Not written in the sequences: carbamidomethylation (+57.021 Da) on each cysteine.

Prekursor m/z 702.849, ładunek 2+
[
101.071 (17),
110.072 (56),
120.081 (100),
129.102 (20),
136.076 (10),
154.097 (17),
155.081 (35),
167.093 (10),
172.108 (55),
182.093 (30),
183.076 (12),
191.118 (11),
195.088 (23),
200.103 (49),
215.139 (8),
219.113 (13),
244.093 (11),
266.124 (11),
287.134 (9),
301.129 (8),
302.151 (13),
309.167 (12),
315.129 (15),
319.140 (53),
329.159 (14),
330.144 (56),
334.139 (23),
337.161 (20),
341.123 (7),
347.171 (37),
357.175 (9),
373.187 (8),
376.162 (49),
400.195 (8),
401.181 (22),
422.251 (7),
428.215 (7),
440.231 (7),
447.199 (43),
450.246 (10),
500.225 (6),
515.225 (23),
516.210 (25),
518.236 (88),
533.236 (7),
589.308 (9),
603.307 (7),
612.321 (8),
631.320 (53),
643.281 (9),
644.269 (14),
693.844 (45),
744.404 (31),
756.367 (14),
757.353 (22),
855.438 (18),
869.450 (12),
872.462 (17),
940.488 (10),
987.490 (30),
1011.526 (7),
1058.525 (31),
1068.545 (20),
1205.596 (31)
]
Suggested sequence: QAFADQLIAAGHY (99%)
Modified residues: none | Chemical formula: C64H93N17O19 | Calculated monoisotopic mass: 1403.6834 Da | Intensity explained: 88% | Cleavages seen: 10 of 12 | Protein match: Spectrin alpha chain, non-erythrocytic 1 (SPTAN1, Q13813) | Residues: 1505-1517 | Organism: Homo sapiens
Assigned peaks:
[
101.071 (17) a1,
110.072 (56) immonium H,
120.081 (100) immonium F,
129.102 (20) ?,
136.076 (10) immonium Y,
154.097 (17) ?,
155.081 (35) ?,
167.093 (10) int. GH-CO,
172.108 (55) a2,
182.093 (30) b2-H2O,
183.076 (12) b2-NH3,
191.118 (11) int. AF-CO,
195.088 (23) int. GH,
200.103 (49) b2,
215.139 (8) ?,
219.113 (13) int. AF,
244.093 (11) int. DQ,
266.124 (11) int. AGH,
287.134 (9) ?,
301.129 (8) y2-H2O,
302.151 (13) ?,
309.167 (12) ?,
315.129 (15) int. ADQ,
319.140 (53) y2,
329.159 (14) b3-H2O,
330.144 (56) b3-NH3,
334.139 (23) int. FAD,
337.161 (20) int. AAGH,
341.123 (7) ?,
347.171 (37) b3,
357.175 (9) int. DQL,
373.187 (8) ?,
376.162 (49) y3,
400.195 (8) b4-H2O,
401.181 (22) b4-NH3,
422.251 (7) ?,
428.215 (7) int. ADQL,
440.231 (7) ?,
447.199 (43) y4,
450.246 (10) ?,
500.225 (6) ?,
515.225 (23) b5-H2O,
516.210 (25) b5-NH3,
518.236 (88) y5,
533.236 (7) b5,
589.308 (9) ?,
603.307 (7) y11^2,
612.321 (8) ?,
631.320 (53) y6,
643.281 (9) b6-H2O,
644.269 (14) b6-NH3,
693.844 (45) parent-H2O^2,
744.404 (31) y7,
756.367 (14) b7-H2O,
757.353 (22) b7-NH3,
855.438 (18) y8-NH3,
869.450 (12) b8-H2O,
872.462 (17) y8,
940.488 (10) b9-H2O,
987.490 (30) y9,
1011.526 (7) b10-H2O,
1058.525 (31) y10,
1068.545 (20) b11-H2O,
1205.596 (31) y11
]

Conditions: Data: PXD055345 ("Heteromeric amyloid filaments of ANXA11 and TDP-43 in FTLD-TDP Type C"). Sample organism: Homo sapiens. The sample: material: prefrontal cortex, sarkosyl-insoluble filament extract; clinical group: FTLD-TDP type C; extract: sarkosyl-insoluble, chymotrypsin digest; fraction: 3. Enzyme used for proteolysis: chymotrypsin. Tandem mass spectra were obtained on Q Exactive Plus by means of HCD fragmentation.